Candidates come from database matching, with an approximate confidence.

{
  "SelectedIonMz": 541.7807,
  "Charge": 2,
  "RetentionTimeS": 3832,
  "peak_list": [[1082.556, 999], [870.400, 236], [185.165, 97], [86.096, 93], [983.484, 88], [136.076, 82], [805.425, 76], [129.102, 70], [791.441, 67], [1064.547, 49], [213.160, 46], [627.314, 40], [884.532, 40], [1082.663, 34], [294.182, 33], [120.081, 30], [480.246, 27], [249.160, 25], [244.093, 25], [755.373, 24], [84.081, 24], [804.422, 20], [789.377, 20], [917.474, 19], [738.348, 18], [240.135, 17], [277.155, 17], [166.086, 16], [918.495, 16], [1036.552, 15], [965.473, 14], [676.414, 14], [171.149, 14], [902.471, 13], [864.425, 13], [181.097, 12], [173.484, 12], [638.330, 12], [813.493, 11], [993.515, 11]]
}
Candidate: VLDQFGEKF, high
Calculated mass: 1081.5444 Da
Intensity explained: 74%
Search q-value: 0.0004
Protein match: 26S proteasome non-ATPase regulatory subunit 3 (PSMD3, O43242)
Position in protein: 378-386
Measured neutral mass: 1081.547 Da
Assignments:
166.086 y1
294.182 y2
480.246 y4
627.314 y5
755.373 y6
870.400 y7
983.484 y8
213.160 b2
789.377 b7
917.474 b8
277.155 y2-NH3
738.348 y6-NH3
965.473 y8-H2O
185.165 a2
1082.556 p
84.081 Imm-K-NH3
86.096 Imm-L/I
120.081 Imm-F

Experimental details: The sample was prepared from Homo sapiens. Sample details: run type: fraction series; strain: SK-N-MC expressing HLA-A*02:01; material: cells; health: Ewing sarcoma; treatment: untreated; extract: HLA class I peptides (bb7.2 immunoprecipitation); fraction: 2. A protease was not used on the sample before the peptides were measured. Mass spectrometer used: Orbitrap Fusion.